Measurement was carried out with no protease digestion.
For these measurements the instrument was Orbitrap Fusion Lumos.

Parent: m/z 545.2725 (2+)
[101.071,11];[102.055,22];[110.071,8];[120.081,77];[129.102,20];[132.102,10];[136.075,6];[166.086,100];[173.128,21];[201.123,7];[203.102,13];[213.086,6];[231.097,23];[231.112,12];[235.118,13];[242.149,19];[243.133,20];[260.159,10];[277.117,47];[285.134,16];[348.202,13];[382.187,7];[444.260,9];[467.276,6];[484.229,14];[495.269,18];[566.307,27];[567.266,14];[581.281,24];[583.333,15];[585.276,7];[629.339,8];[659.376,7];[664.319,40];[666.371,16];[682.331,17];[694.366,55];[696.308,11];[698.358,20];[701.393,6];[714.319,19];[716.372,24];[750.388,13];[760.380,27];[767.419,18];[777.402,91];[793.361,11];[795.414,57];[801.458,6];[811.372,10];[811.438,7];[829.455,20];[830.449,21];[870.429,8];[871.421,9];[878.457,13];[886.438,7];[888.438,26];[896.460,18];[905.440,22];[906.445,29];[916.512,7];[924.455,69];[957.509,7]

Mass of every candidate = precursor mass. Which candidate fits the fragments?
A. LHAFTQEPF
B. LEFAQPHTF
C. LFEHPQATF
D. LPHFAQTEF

It is D, LPHFAQTEF.

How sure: confident
Ions assigned: y1 166.086, b3 348.202, b4 495.269, b5 566.307, b6 694.366, b7 795.414, b8 924.455, y2-H2O 277.117, b7-H2O 777.402, b8-H2O 906.445, a4 467.276, a6 666.371, a7 767.419, a8 896.460, int(TE-CO) 203.102, int(TE-H2O) 213.086, int(TE) 231.097, int(PH) 235.118, int(HF) 285.134, int(PHF) 382.187, int(HFAQ) 484.229, int(PHFAQ) 581.281, int(PHFAQT) 682.331, immonium Q 101.071, immonium E 102.055, immonium H 110.071, immonium F 120.081